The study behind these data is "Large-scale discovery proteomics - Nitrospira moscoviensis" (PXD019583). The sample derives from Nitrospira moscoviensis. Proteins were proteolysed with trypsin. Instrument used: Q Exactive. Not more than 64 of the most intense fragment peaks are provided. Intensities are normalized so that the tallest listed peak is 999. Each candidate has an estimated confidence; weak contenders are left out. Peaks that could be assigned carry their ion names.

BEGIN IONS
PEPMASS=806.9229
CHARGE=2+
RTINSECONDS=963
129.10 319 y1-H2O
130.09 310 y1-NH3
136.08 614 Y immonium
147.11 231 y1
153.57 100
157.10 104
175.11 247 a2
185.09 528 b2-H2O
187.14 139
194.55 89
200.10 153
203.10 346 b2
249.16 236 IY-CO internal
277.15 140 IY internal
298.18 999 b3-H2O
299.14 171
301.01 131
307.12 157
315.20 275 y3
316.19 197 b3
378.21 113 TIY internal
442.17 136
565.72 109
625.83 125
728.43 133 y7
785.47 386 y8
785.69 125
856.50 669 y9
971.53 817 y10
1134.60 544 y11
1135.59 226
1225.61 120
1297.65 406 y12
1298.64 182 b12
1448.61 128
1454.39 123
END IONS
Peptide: TTIYYDAGTGRVPAK (prob. 0.99)
Mods: none
Share of listed intensity explained: 78%
Bond coverage: 9 of 14
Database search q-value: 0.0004
Protein match: Uncharacterized protein (NITMOv2_4307, A0A0K2GI88)
Position in protein: 106-120
Taxon: Nitrospira moscoviensis
Order not fixed by the main ion series: T9-V12, P13-A14